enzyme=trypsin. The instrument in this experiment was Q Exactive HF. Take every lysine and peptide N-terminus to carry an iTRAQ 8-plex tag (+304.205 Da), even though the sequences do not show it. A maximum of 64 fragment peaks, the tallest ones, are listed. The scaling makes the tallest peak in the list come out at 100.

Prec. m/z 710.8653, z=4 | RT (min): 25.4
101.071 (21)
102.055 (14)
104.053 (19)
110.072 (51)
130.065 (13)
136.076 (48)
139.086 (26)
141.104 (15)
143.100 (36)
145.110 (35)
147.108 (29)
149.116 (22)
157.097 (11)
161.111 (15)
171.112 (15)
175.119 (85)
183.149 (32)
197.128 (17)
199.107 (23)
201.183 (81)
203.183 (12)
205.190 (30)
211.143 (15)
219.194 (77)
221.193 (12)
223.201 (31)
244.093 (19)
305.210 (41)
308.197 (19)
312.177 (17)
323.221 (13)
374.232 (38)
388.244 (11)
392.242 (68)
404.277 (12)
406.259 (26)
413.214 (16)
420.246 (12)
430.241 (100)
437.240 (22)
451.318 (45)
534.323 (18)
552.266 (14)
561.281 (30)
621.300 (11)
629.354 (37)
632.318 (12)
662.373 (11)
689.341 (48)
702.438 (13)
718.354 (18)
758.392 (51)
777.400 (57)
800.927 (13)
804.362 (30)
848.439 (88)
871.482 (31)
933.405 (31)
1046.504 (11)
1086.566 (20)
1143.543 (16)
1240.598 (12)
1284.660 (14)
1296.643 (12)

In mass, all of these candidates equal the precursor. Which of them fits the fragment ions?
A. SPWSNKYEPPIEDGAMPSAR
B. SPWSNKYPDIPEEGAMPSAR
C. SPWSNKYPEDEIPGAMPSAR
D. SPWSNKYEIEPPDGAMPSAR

A
Series b and y, matched ions: 12 for A, 6 for B, 7 for C and 9 for D.

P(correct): 99%
Assignments: {"102.055": "imm. E", "104.053": "imm. M", "136.076": "imm. Y", "175.119": "y1", "244.093": "DGA internal", "305.210": "whole tag", "308.197": "PPI internal", "392.242": "b1", "413.214": "y4-NH3", "430.241": "y4", "437.240": "EPPI internal", "552.266": "PPIED internal", "561.281": "y5", "632.318": "y6", "689.341": "y7", "800.927": "b8^2+", "804.362": "y8", "933.405": "y9", "1046.504": "y10", "1143.543": "y11", "1240.598": "y12"}